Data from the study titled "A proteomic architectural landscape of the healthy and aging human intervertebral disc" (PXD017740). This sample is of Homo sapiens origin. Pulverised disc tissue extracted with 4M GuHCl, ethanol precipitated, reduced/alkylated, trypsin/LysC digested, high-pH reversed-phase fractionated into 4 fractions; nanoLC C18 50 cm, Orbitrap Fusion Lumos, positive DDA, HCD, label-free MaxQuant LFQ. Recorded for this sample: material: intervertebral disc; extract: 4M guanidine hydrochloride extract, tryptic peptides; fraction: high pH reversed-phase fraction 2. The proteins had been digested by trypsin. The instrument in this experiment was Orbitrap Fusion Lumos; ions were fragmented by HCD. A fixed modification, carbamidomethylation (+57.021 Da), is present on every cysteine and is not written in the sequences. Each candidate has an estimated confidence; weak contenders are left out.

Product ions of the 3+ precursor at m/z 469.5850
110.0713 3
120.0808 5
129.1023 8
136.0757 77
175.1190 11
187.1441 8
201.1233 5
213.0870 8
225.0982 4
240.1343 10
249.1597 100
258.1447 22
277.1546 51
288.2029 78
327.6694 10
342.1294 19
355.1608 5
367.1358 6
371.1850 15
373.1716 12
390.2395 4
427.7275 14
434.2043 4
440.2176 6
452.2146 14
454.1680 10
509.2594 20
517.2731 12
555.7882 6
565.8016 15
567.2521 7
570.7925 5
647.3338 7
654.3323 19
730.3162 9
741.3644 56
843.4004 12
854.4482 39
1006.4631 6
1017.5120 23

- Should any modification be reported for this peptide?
  No, there is none to report.

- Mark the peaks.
  175.1190 [y1]; 288.2029 [y2]; 517.2731 [y4]; 654.3323 [y5]; 327.6694 [y5^2]; 741.3644 [y6]; 371.1850 [y6^2]; 854.4482 [y7]; 427.7275 [y7^2]; 1017.5120 [y8]; 509.2594 [y8^2]; 565.8016 [y9^2]; 647.3338 [y10^2]; 277.1546 [b2]; 390.2395 [b3]; 249.1597 [a2]; 201.1233 [internal LS]; 225.0982 [internal SH]; 367.1358 [internal HND]; 440.2176 [internal YLY]; 454.1680 [internal SHND]; 110.0713 [Imm-H]; 136.0757 [Imm-Y]

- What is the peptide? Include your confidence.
  IYLYLSHNDIR
Certainty: 99%

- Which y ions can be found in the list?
  y1, y2, y4, y5, y6, y7, y8, y9 and y10.